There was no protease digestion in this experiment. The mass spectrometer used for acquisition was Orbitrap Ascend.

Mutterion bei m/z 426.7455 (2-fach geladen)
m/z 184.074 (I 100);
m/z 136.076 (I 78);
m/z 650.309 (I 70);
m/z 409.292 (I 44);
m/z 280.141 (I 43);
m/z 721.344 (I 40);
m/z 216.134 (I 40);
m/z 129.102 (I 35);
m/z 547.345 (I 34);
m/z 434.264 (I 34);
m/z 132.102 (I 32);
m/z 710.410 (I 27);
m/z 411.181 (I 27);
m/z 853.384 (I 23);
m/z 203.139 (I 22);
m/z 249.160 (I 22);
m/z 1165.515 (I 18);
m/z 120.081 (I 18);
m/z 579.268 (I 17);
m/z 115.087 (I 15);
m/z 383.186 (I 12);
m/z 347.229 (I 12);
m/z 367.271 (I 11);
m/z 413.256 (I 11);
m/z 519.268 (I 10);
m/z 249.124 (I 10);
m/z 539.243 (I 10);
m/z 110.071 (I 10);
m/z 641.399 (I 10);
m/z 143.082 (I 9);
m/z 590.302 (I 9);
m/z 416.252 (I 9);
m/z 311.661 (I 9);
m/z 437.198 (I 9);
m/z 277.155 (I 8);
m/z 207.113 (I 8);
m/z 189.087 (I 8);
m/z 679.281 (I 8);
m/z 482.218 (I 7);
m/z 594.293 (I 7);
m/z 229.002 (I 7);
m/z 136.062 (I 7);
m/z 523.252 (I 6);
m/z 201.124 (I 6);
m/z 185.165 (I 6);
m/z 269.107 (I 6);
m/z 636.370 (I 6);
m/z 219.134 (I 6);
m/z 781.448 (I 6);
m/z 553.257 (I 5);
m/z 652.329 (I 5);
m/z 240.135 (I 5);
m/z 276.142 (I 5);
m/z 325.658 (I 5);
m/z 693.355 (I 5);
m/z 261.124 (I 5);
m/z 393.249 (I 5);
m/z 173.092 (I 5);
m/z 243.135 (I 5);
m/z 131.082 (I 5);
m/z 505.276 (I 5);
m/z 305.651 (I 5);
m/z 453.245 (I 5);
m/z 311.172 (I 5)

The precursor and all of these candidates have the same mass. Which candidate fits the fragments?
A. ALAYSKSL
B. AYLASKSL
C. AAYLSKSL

C
Matched b and y ion counts: 5 for A, 5 for B and 8 for C.

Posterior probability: 99%
Ion assignments: 132.10 -> y1 | 219.13 -> y2 | 347.23 -> y3 | 434.26 -> y4 | 547.35 -> y5 | 710.41 -> y6 | 781.45 -> y7 | 143.08 -> b2 | 201.12 -> y2-H2O | 416.25 -> y4-H2O | 115.09 -> a2 | 136.08 -> imm Y